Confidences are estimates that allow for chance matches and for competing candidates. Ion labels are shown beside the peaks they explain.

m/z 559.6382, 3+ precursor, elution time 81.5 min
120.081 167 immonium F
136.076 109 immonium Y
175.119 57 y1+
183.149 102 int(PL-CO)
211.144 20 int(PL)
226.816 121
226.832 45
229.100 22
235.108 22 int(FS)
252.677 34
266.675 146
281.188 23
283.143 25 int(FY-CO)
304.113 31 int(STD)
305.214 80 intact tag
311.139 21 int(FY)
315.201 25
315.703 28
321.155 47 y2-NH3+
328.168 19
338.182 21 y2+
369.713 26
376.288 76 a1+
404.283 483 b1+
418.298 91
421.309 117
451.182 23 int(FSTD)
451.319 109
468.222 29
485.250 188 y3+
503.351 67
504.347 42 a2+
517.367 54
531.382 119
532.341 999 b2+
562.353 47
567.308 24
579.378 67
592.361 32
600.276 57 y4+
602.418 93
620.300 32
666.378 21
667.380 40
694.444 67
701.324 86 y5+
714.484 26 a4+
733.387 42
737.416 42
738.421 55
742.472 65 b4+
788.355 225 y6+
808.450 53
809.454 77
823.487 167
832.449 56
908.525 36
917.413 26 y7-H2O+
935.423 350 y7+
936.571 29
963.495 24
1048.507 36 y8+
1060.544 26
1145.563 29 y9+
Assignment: [TMTpro]-VQPLFSTDFYR (near certain, 99%)
Modifications: a TMTpro tag on the N-terminus | Elemental formula: C73[13C]7H118N16[15N]2O21 | Bond coverage: 10 of 10 | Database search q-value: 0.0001 | Precursor neutral mass: 1675.893 Da

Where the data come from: The protease here was trypsin. The experiment used Orbitrap Fusion Lumos as its mass spectrometer.